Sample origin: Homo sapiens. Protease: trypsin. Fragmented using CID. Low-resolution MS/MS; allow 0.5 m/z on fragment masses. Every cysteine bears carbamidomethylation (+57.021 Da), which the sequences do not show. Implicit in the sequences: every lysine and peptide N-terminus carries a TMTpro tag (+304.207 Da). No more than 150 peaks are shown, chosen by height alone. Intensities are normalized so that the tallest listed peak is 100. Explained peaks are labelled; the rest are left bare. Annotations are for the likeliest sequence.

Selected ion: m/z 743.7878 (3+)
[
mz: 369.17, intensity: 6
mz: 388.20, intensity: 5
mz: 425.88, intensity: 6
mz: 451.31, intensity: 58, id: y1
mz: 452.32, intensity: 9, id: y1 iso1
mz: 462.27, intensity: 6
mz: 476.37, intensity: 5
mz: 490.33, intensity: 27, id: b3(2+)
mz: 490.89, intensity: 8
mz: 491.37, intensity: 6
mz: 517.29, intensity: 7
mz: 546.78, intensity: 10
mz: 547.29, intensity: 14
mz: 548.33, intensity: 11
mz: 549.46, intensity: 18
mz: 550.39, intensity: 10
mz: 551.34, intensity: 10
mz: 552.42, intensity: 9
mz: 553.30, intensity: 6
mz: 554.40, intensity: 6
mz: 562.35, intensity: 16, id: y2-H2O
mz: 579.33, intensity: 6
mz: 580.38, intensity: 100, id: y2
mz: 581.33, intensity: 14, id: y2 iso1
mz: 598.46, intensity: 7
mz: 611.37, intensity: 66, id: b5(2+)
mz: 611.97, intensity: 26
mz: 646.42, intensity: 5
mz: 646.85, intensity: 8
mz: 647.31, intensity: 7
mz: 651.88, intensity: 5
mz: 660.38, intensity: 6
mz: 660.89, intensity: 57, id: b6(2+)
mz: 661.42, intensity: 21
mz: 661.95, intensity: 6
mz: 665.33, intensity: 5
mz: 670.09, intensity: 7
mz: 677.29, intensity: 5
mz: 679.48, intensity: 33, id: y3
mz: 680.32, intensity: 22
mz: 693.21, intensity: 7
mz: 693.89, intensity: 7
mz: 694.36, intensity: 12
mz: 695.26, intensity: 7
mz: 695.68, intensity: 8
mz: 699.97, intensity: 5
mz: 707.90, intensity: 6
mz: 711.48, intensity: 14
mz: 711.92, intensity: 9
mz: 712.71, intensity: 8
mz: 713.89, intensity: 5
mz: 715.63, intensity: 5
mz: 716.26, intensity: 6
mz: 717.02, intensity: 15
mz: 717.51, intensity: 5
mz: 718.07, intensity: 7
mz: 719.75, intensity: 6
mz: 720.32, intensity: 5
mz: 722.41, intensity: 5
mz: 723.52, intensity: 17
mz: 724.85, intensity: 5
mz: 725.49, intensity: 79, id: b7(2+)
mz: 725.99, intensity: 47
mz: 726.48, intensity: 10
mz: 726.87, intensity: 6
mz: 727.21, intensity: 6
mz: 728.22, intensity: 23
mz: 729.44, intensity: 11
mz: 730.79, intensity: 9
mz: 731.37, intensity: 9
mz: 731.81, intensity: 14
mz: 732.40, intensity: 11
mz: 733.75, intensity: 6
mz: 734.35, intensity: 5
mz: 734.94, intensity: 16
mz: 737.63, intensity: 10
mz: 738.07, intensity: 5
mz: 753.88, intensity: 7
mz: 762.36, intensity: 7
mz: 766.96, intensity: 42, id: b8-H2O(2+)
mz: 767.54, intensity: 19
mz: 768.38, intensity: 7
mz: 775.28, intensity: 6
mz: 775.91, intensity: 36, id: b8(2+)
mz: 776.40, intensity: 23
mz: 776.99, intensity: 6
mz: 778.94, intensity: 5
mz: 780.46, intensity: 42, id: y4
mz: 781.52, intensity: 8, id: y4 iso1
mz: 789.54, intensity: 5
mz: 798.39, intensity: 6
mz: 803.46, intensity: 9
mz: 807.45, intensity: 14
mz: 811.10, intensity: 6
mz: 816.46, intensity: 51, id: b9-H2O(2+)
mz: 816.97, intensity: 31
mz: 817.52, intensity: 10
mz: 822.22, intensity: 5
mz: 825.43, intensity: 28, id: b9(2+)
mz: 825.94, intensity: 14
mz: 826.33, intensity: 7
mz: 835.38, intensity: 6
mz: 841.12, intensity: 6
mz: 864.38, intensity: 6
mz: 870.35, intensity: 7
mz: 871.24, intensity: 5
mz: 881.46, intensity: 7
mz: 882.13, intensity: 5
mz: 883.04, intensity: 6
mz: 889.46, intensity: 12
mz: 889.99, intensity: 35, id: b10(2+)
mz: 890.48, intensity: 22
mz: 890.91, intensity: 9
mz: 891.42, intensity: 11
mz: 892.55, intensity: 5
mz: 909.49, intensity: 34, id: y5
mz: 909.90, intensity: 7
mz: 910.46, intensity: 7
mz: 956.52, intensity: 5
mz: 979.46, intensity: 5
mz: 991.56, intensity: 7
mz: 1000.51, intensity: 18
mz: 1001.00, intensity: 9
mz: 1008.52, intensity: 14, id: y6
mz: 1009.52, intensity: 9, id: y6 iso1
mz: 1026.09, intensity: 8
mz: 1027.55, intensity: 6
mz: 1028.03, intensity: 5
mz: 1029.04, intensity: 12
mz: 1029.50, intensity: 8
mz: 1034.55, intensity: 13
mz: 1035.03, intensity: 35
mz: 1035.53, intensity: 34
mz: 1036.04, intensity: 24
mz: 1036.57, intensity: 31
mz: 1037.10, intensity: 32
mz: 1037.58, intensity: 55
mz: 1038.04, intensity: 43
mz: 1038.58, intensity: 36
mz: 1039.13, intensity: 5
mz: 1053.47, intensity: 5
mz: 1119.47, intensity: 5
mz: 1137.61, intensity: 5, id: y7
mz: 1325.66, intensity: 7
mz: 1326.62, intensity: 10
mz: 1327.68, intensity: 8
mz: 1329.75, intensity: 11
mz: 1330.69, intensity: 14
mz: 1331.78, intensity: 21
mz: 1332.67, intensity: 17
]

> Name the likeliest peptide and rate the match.
KLELEVETVEK, 99%